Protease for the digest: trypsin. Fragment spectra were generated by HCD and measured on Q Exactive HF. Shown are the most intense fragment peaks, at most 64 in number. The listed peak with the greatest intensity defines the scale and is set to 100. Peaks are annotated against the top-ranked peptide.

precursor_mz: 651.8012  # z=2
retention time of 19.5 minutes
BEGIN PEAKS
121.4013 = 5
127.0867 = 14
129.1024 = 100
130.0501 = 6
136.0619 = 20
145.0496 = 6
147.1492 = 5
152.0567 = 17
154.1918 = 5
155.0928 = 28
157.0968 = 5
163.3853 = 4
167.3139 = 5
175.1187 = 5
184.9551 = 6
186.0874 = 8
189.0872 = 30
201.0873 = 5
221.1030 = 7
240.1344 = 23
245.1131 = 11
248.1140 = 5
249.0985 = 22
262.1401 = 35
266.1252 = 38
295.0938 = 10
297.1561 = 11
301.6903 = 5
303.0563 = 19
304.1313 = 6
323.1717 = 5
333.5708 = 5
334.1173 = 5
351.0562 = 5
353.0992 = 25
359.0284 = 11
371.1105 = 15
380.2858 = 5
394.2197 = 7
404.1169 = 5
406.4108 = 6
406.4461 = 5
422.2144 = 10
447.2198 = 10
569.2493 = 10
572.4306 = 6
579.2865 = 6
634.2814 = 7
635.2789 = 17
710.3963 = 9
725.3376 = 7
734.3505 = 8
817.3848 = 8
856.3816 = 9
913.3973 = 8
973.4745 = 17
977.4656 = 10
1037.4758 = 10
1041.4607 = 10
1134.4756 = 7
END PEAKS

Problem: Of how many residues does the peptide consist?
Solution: Peptide length = 12 residues.

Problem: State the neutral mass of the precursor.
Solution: 1301.588 Da, where the mass equals 2 times (m/z − 1.00728).

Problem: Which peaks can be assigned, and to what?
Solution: 266.1252: b(2), 262.1401: y(2), 249.0985: b(2)-NH3, 635.2789: y(6), 973.4745: y(10)-CH4SO, 245.1131: y(2)-NH3, 569.2493: b(5), 422.2144: b(4), 1037.4758: y(10), 1041.4607: b(10), 977.4656: b(10)-CH4SO, 447.2198: y(4), 856.3816: b(8), 817.3848: y(8)-CH4SO, 913.3973: b(9), 734.3505: y(7), 394.2197: a(4), 725.3376: b(7), 304.1313: GVM(+15.99) internal, 248.1140: b(2)-H2O

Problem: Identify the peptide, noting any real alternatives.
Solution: HQGVM(+15.99)VGMGQKD (0.99)

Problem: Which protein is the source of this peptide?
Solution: Actin, cytoplasmic 2 (ACTG1, P63261), residues 40 to 51; it is shared, with other genes numbering 6.

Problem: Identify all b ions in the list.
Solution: b2, b4, b5, b7, b8, b9 and b10.

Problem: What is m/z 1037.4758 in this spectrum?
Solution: m/z 1037.4758 is due to y(10), that is, the last 10 residues (GVMVGMGQKD), charge 1+.